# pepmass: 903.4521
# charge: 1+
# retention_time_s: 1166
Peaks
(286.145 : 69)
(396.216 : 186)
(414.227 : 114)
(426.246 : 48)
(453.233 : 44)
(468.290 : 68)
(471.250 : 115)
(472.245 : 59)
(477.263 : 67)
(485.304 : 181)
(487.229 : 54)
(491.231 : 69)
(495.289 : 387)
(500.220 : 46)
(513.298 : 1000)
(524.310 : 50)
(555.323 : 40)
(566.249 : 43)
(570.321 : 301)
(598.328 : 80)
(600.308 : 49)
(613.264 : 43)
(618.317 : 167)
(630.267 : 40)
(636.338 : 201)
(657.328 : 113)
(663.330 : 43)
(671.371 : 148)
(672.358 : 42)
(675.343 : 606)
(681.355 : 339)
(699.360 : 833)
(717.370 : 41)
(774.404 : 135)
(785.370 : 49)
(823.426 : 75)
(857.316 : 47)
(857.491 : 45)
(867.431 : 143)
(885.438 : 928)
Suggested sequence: EVGKVGEW (prob. 0.99)
Calculated mass: 902.4498 Da | Precursor error: -5.5 ppm | Matched intensity: 77% | Cleavages seen: 7 of 7 | Protein: Phospholipid-transporting ATPase ABCA1 (ABCA1, O95477) | Protein positions: 2020-2027 | Taxon: Homo sapiens | Precursor neutral mass: 902.445 Da | Residues the ladder does not order: none
Fragment annotation: 396.216 = b4-H2O+, 414.227 = b4+, 485.304 = a5+, 495.289 = b5-H2O+, 513.298 = b5+, 570.321 = b6+, 600.308 = y5-H2O+, 618.317 = y5+, 657.328 = y6-H2O+, 671.371 = a7+, 675.343 = y6+, 681.355 = b7-H2O+, 699.360 = b7+, 774.404 = y7+, 885.438 = precursor-H2O+

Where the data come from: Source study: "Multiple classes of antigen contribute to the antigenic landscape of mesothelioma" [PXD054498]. The biological source of the sample is Homo sapiens. The sample: material: pleural effusion cells; clinical group: epithelioid malignant pleural mesothelioma; extract: HLA class I peptides (W6/32 immunoprecipitation). There was no protease digestion in this experiment. The instrument in this experiment was Bruker Daltonics timsTOF series.